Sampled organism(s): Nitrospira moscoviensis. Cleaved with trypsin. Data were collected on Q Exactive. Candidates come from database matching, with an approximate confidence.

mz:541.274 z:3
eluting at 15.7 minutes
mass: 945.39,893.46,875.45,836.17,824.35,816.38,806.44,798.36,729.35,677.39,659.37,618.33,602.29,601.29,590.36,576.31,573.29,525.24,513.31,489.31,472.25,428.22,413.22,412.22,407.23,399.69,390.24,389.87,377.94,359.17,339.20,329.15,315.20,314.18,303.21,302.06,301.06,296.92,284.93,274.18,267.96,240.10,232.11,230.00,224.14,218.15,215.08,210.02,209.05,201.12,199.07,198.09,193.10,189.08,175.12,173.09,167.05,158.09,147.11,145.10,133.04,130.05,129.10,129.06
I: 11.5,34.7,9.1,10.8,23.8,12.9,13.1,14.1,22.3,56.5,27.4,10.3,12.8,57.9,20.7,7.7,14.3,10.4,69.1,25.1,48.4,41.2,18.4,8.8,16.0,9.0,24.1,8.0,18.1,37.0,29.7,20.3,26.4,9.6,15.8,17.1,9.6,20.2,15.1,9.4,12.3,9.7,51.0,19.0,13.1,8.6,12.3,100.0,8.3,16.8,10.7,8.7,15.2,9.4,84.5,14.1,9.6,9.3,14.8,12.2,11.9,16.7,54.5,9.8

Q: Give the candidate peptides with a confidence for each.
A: {"RSDLEQSESTVSKR": "99%"}

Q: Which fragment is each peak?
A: 158.09 -> y1-NH3+, 175.12 -> y1+, 303.21 -> y2+, 315.20 -> VSK internal, 339.20 -> y6++, 359.17 -> b3+, 390.24 -> y3+, 399.69 -> b7-H2O++, 472.25 -> b4+, 489.31 -> y4+, 573.29 -> a5+, 590.36 -> y5+, 601.29 -> b5+, 659.37 -> y6-H2O+, 677.39 -> y6+, 729.35 -> b6+, 798.36 -> b7-H2O+, 806.44 -> y7+, 816.38 -> b7+, 875.45 -> y8-H2O+, 893.46 -> y8+

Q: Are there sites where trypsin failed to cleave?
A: It contains 2, located after R1 and K13.